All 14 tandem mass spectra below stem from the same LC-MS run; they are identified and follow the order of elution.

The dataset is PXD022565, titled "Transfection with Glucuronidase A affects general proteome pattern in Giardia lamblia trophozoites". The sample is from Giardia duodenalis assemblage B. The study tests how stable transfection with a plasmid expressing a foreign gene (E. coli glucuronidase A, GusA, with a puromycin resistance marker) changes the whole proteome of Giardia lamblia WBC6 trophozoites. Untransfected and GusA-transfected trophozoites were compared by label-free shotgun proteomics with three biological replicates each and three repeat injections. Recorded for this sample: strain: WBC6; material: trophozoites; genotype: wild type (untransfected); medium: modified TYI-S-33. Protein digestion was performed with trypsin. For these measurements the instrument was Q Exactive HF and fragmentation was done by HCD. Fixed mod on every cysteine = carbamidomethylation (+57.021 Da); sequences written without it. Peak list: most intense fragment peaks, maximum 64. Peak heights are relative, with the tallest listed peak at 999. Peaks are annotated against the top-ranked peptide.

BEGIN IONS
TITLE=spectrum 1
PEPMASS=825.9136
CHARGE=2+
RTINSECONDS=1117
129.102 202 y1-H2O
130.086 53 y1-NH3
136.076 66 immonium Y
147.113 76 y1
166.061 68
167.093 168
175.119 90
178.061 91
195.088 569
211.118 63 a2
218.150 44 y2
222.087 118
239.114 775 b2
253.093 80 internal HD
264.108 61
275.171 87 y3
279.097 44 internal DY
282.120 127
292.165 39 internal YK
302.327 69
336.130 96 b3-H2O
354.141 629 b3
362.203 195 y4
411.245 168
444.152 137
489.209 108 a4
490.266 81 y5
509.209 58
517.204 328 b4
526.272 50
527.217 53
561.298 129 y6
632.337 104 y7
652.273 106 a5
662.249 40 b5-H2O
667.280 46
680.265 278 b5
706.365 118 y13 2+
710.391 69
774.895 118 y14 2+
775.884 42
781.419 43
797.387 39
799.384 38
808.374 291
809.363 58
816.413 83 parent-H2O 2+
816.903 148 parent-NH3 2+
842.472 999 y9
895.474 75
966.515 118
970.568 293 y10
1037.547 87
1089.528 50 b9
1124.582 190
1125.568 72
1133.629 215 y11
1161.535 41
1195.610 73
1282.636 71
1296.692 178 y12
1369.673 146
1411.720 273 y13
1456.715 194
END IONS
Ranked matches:
  THDYYKPLAAQSGAK as its M+1 isotope | 90%
Calculated monoisotopic mass: 1648.8209 Da | Share of listed intensity explained: 63% | From protein: Dynamin GTPase (QR46_4229, A0A132NNZ5) | Stretches of unproven order: P7-L8

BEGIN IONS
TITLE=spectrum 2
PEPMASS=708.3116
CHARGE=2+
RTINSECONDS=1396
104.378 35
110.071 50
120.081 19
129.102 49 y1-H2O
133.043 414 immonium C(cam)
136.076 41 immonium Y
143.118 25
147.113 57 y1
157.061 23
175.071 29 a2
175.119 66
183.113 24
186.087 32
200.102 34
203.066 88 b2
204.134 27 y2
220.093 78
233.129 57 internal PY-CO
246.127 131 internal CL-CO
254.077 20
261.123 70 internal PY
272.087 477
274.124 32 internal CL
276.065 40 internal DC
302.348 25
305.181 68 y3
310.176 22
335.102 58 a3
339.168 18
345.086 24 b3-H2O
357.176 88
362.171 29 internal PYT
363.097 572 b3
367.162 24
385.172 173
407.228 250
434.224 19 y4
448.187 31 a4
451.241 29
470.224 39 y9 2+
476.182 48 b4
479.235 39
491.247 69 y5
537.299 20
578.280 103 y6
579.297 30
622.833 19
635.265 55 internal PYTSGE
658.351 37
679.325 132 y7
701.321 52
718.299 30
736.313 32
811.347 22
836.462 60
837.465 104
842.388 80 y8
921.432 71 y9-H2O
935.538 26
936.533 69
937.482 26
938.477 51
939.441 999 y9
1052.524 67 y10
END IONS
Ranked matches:
  SDCLPYTSGETGK as its M+1 isotope | 99%
Calculated monoisotopic mass: 1413.6082 Da | Share of listed intensity explained: 62% | Stretches of unproven order: S1-D2

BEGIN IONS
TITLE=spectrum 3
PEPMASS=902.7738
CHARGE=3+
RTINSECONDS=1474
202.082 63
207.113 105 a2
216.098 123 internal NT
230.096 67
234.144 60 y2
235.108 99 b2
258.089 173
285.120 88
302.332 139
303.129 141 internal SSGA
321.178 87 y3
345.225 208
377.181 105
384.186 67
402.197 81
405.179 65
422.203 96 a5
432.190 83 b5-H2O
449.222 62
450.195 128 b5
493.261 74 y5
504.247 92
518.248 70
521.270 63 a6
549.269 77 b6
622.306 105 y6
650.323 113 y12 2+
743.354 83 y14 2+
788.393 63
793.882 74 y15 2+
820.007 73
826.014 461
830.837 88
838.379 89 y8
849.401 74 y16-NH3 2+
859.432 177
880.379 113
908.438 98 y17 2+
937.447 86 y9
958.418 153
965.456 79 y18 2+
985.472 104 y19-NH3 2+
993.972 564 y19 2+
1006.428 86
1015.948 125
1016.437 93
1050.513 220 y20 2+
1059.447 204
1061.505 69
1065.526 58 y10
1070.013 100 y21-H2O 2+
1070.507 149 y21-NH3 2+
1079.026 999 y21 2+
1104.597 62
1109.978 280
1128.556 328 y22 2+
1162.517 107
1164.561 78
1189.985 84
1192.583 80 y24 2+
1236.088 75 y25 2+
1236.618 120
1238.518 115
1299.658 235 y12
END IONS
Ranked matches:
  FSSGAVGLGNTQTGEPHKVTDETASSK as its M+1 isotope | 99%
Calculated monoisotopic mass: 2704.2940 Da | Share of listed intensity explained: 56% | Stretches of unproven order: F1-S2, G4-A5, T11-Q12, G14-E15, P16-H17, T20-D21, T23-A24, S26-K27

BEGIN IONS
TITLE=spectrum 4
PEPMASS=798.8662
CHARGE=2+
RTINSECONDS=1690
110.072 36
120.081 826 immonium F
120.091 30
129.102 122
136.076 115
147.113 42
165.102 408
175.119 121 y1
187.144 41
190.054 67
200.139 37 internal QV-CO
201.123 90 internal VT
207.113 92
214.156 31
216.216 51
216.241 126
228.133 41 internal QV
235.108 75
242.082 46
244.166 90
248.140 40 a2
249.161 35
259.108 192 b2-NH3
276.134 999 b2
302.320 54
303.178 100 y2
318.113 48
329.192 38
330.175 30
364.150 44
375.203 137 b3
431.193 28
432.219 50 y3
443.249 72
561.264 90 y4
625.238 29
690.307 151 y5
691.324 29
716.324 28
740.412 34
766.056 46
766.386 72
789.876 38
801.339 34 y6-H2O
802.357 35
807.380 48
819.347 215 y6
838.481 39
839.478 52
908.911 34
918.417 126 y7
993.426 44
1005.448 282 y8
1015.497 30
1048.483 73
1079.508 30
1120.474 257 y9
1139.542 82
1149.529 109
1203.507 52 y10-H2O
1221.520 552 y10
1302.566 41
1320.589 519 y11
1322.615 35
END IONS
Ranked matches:
  FQVTDSVEEEEQR as its M+1 isotope | 99%
Calculated monoisotopic mass: 1594.7111 Da | Share of listed intensity explained: 65% | Stretches of unproven order: F1-Q2

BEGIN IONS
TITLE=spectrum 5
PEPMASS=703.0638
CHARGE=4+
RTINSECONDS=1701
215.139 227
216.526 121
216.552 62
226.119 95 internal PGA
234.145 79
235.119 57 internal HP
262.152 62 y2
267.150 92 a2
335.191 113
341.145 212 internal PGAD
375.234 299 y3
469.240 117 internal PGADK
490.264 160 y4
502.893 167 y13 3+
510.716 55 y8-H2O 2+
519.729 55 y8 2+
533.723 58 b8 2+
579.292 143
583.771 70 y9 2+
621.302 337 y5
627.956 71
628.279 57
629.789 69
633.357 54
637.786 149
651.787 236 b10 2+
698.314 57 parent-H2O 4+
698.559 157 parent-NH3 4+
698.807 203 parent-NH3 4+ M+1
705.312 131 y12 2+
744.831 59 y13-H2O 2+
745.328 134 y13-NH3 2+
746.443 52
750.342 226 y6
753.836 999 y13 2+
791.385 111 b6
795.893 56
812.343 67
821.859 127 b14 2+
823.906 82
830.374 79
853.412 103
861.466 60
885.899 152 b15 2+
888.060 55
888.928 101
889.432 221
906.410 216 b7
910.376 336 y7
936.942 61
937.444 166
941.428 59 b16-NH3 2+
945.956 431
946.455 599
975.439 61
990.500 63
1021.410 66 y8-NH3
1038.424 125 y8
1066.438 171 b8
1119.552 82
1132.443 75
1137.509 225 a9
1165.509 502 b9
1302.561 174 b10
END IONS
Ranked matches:
  FFQRPDDCVHPGADKQCEMDLSR as its M+1 isotope | 99%
Calculated monoisotopic mass: 2807.2214 Da | Share of listed intensity explained: 64% | Stretches of unproven order: F1-D6, G12-D14, S22-R23

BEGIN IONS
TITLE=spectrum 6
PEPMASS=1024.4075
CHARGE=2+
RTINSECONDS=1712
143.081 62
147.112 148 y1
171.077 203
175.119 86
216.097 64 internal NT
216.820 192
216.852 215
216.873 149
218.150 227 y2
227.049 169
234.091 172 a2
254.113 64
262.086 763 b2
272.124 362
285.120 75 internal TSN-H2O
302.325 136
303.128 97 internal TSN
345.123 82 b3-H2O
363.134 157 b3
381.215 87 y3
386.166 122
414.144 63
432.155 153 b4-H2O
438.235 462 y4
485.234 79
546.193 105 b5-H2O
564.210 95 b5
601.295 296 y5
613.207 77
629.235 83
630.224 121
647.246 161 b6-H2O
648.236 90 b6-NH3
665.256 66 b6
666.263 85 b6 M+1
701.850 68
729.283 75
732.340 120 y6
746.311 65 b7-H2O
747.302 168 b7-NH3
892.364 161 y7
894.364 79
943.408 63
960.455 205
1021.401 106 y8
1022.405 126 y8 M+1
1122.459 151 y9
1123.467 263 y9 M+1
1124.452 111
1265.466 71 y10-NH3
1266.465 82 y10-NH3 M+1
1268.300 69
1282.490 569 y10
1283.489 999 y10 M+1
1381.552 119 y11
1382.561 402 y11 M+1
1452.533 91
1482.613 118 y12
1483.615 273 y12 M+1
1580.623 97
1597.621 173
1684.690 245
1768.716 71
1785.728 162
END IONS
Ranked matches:
  TCTSNTVCTECMYGYAK as its M+2 isotope | 99%
Calculated monoisotopic mass: 2044.7999 Da | Share of listed intensity explained: 66% | Stretches of unproven order: T1-C2, S4-N5

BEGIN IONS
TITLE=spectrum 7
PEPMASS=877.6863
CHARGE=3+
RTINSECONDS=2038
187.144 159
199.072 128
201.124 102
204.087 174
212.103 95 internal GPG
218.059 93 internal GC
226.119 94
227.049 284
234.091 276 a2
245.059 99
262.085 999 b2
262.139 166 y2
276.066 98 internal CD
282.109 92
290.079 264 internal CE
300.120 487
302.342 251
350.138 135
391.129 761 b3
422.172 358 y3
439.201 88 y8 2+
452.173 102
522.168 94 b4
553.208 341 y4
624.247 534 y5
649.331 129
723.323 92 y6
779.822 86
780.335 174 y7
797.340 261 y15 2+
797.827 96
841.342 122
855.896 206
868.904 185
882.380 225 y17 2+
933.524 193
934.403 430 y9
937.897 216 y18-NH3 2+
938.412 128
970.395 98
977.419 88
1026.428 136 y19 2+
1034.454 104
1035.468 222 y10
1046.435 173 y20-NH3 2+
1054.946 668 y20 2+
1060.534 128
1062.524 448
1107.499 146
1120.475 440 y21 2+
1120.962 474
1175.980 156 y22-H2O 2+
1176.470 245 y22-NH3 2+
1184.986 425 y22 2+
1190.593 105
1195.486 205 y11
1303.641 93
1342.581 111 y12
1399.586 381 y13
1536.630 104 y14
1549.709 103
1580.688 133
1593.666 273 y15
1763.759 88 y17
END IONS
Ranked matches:
  TCEMGCQGIGHGFCTGPGVAMCDK as its M+1 isotope | 99%
Calculated monoisotopic mass: 2629.0310 Da | Share of listed intensity explained: 64% | Stretches of unproven order: T1-C2, C6-Q7, G8-I9, D23-K24

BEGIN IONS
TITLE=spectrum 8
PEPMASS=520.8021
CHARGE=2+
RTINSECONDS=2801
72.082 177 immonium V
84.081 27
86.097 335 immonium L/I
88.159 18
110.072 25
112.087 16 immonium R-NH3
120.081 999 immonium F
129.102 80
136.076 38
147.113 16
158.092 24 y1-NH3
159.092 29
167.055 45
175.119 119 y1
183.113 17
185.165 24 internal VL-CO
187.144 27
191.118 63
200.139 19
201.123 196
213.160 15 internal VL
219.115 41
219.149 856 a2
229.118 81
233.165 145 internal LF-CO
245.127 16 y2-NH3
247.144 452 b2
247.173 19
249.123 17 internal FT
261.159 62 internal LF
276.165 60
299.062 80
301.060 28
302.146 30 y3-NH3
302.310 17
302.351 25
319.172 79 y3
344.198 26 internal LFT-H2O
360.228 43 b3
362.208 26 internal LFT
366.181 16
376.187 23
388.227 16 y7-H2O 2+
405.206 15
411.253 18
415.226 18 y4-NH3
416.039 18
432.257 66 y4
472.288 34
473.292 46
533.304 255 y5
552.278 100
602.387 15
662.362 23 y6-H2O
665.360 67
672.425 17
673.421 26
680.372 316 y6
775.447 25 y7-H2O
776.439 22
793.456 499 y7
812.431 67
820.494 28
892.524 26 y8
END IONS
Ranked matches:
  FVLFTLGSR as its M+1 isotope | 99%
Calculated monoisotopic mass: 1038.5862 Da | Share of listed intensity explained: 76% | From protein: Ribokinase (QR46_1820, A0A132NVV6) | Stretches of unproven order: G7-S8

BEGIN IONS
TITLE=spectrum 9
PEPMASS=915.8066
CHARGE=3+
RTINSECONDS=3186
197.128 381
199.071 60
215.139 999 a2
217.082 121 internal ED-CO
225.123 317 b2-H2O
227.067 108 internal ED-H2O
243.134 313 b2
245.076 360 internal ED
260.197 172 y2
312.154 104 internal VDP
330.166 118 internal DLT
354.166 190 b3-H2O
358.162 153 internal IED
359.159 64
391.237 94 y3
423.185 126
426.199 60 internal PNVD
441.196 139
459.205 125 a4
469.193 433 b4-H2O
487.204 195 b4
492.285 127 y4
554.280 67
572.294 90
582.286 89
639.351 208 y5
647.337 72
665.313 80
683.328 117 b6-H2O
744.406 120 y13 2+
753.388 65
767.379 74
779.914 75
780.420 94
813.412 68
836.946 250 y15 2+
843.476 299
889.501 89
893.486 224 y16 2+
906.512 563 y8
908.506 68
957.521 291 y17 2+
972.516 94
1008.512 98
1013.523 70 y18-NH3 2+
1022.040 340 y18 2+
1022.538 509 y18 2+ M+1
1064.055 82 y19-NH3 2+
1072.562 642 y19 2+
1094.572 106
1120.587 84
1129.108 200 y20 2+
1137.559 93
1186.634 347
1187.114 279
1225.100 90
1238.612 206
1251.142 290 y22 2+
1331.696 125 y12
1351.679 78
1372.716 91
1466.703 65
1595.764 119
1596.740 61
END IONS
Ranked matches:
  EIEDLTEQLNARPNVDPAVFTMLK as its M+2 isotope | 99%
Calculated monoisotopic mass: 2742.3898 Da | Share of listed intensity explained: 68% | Stretches of unproven order: E1-I2, E3-D4, N10-A11, P13-D16, P17-V19, L23-K24

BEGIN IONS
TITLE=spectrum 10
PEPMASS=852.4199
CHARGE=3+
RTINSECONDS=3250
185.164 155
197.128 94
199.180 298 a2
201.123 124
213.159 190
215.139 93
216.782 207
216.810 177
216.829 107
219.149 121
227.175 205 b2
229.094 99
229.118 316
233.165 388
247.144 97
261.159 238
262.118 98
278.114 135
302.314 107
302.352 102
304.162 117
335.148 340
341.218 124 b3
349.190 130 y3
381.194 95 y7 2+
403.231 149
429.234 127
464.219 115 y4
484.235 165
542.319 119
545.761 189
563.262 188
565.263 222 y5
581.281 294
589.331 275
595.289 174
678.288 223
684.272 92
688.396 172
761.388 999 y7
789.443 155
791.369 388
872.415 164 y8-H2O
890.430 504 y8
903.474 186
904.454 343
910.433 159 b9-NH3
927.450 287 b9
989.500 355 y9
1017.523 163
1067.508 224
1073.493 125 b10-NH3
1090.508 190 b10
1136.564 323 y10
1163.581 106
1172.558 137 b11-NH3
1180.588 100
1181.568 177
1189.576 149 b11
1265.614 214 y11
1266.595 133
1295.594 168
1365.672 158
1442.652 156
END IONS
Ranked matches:
  IINTGADNQYVVEFVEPVTDAMK as its M+2 isotope | 99%
Calculated monoisotopic mass: 2552.2469 Da | Share of listed intensity explained: 38% | Stretches of unproven order: T4-Q9, P17-V18, A21-K23

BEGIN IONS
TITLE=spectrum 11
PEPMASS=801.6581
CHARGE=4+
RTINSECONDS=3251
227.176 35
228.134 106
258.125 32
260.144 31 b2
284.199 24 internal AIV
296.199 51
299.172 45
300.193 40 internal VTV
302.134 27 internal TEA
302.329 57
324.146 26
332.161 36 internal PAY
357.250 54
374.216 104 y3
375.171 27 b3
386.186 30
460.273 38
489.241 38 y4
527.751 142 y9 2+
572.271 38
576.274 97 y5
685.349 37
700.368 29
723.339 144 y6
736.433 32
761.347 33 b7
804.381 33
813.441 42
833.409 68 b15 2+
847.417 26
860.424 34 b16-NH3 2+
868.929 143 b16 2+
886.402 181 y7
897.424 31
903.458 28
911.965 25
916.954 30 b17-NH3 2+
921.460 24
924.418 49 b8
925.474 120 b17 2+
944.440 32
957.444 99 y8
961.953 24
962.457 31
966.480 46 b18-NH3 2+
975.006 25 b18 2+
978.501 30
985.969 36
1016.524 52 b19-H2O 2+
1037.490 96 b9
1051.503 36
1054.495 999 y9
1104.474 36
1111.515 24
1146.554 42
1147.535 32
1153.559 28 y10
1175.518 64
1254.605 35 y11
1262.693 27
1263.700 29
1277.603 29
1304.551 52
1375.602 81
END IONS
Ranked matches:
  MKDIASDYLGNKVTEAIVTVPAYFSDAQR as its M+1 isotope | 99%
Calculated monoisotopic mass: 3201.6016 Da | Share of listed intensity explained: 66% | From protein: Cytosolic HSP70 (QR46_4664, A0A132NNL3) | Stretches of unproven order: M1-K2, I4-D7, G10-E15, A27-R29

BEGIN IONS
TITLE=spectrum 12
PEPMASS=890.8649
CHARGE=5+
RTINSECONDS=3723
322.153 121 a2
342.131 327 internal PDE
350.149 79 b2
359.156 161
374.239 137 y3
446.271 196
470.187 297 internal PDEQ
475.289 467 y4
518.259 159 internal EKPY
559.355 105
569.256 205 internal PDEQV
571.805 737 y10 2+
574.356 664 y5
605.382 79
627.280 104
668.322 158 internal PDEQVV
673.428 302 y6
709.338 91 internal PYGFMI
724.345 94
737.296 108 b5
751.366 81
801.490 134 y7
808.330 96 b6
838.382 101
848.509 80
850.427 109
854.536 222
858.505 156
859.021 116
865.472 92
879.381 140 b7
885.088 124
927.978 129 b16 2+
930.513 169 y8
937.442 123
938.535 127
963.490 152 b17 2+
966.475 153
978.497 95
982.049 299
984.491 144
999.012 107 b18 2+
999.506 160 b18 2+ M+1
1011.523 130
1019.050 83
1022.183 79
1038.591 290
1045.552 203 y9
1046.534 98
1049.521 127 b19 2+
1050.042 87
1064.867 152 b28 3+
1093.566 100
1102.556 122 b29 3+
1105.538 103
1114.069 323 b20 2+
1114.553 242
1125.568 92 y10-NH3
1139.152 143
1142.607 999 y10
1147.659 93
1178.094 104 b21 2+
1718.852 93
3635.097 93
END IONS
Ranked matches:
  WYSYHAALATDLLLVHAATEKPYGFMIEIPDEQVVTVQK as its M+3 isotope | 99%
Calculated monoisotopic mass: 4446.2610 Da | Share of listed intensity explained: 62% | Stretches of unproven order: W1-Y2, S3-H5, L8-H16, P22-E28, V37-K39

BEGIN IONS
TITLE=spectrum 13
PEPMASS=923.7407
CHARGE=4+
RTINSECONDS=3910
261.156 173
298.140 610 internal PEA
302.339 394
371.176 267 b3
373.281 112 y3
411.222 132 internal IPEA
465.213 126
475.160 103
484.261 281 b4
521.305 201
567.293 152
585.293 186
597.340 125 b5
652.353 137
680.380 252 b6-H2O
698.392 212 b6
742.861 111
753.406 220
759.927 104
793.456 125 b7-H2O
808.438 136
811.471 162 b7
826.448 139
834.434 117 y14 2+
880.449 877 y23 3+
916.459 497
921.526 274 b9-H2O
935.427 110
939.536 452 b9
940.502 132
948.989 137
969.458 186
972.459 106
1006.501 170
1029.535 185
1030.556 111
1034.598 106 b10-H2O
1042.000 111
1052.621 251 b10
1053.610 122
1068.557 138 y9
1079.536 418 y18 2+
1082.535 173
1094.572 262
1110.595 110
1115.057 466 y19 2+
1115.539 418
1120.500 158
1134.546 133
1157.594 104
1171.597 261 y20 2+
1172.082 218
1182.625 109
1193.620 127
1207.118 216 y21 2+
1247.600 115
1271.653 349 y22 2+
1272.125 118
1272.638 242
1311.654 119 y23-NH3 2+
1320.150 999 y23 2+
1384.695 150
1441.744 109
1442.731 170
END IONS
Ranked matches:
  LPCLLTIAGIPEALAFDDIKENLDKDEHADILK as its M+1 isotope | 90%
Calculated monoisotopic mass: 3689.9226 Da | Share of listed intensity explained: 52% | Stretches of unproven order: L1-C3, A8-G9, F16-I19, K20-D24, K25-D30, I31-K33

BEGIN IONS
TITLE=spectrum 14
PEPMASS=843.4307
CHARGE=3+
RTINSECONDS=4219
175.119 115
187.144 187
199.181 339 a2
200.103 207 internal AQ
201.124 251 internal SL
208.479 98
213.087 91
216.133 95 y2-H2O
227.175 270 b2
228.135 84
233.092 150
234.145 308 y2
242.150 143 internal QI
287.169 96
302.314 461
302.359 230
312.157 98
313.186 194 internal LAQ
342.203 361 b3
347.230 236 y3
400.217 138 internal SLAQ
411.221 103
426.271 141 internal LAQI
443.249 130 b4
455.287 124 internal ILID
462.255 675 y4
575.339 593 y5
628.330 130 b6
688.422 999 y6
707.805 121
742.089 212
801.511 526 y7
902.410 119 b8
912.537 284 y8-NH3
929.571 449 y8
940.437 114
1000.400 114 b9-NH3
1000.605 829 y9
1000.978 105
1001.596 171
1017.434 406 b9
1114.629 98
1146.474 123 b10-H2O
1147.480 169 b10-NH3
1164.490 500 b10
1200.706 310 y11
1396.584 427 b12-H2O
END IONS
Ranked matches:
  LLDTGQCNDFYSLAQILIDLSK as its M+1 isotope | 99%
Calculated monoisotopic mass: 2526.2676 Da | Share of listed intensity explained: 79% | Stretches of unproven order: G5-Q6, C7-N8, S12-L13, S21-K22